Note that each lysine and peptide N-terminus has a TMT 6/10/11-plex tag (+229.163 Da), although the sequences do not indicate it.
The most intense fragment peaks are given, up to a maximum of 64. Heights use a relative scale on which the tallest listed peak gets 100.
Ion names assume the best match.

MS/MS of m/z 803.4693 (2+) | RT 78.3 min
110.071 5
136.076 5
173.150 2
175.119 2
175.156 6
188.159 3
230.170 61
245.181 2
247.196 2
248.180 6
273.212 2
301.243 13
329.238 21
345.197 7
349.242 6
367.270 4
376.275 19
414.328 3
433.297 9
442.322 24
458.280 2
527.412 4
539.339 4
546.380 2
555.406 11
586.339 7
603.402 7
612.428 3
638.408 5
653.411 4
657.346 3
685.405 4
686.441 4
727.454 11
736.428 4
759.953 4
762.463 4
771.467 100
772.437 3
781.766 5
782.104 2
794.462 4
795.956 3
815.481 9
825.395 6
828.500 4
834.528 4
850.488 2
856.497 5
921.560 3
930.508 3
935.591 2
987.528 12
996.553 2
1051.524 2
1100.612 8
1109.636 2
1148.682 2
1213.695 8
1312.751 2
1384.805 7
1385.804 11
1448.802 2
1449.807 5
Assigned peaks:
y1 +K: 376.275
y2 +G: 433.297
y3 +L: 546.380
y4 +G: 603.402
y8: 1051.524
b1 +V: 329.238
b2 +L: 442.322
b3 +I: 555.406
b4 +G: 612.428
b5 +D: 727.454
b6 +E: 856.497
y5-CH4SO: 686.441
y6-CH4SO: 815.481
y7-CH4SO: 930.508
y8-CH4SO: 987.528
y9-CH4SO: 1100.612
y10-CH4SO: 1213.695
b8-CH4SO: 996.553
b9-CH4SO: 1109.636
a1: 301.243
a2: 414.328
a3: 527.412
a6: 828.500
prec-CH4SO++: 771.467
prec-H2O++: 794.462
tag ion: 230.170
Best candidate: VLIGDEM[+15.9949]GLGK, 0.99
Modifications: oxidation on M7
Intensity explained: 70%
Bond coverage: 10 of 10
Organism: Plasmodium falciparum
Measured neutral mass: 1604.924 Da
Order taken from the database: none

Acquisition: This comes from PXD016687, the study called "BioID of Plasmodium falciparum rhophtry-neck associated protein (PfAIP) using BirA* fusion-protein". Organism(s): Plasmodium falciparum. Experimental condition: material: schizont-infected erythrocytes; genotype: PfAIP-2xFKBP-GFP with mCherry-FRB-BirA* ligase; extract: streptavidin enrichment of biotinylated proteins; method: TMT labelling, nanoLC-MS/MS Q Exactive Plus, positive DDA; mixed samples: rapalog-treated and untreated. The digestion used trypsin.